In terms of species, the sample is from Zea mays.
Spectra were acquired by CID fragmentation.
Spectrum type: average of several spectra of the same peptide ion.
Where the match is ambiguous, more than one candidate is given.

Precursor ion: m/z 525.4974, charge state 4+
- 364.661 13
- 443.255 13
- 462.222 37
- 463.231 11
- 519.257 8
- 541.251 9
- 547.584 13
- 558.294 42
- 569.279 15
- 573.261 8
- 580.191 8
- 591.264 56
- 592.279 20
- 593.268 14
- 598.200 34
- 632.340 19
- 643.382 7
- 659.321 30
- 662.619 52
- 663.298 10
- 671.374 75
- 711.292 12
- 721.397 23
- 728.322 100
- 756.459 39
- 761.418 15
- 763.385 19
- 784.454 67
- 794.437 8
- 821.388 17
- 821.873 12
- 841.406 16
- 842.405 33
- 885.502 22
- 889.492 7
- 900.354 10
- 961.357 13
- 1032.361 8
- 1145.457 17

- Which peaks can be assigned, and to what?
  462.22 = y4; 591.26 = y5 +E; 728.32 = y6 +H; 364.66 = y6(2+); 841.41 = y7 +L; 659.32 = y11(2+); 547.58 = y14(3+) +HDA; 662.62 = y17(3+) +DET; 711.29 = b6; 1145.46 = b10; 573.26 = y5-18; 569.28 = y10-17(2+); 463.23 = y4 M+1

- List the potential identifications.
  LDETHDAYEALLHEAESR - 99%

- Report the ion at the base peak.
  Assignment for m/z 728.322: y6, i.e. the last 6 residues (HEAESR), charge 1+.

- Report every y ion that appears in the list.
  y4, y5, y6, y7, y11, y14 and y17.

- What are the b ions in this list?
  b6 and b10.